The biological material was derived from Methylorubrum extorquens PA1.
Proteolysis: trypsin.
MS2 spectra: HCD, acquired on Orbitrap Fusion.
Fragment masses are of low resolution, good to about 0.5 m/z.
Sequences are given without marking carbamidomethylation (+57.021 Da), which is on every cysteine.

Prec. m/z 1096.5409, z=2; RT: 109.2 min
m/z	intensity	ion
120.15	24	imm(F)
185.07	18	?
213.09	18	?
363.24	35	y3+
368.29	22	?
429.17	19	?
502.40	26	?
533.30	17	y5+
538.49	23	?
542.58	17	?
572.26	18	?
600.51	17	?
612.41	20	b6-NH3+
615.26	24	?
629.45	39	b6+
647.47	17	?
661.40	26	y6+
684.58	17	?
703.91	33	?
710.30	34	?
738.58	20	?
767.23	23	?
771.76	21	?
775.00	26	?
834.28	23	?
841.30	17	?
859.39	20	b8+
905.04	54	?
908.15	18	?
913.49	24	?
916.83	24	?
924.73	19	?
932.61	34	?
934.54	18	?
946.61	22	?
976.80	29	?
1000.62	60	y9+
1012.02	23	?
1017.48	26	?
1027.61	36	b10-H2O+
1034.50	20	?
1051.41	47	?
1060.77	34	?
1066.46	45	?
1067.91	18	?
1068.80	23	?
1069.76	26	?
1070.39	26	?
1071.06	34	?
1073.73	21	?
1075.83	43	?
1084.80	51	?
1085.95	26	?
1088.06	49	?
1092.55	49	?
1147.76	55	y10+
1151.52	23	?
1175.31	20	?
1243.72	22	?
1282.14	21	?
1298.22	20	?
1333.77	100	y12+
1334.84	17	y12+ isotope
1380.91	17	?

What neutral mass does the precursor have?
The neutral mass is 2191.067 Da, from (m/z − 1.00728) × 2.

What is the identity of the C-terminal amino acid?
Arginine (R)

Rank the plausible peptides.
ADLVTEMVGEFPELQGLMGR
Assignment confidence: very strong
Could also be: none close

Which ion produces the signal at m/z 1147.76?
For m/z 1147.76, the assignment is y10+: the last 10 residues (FPELQGLMGR), charge 1+.

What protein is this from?
Glycine--tRNA ligase beta subunit (glyS, B7KUK7), residues 399 to 418.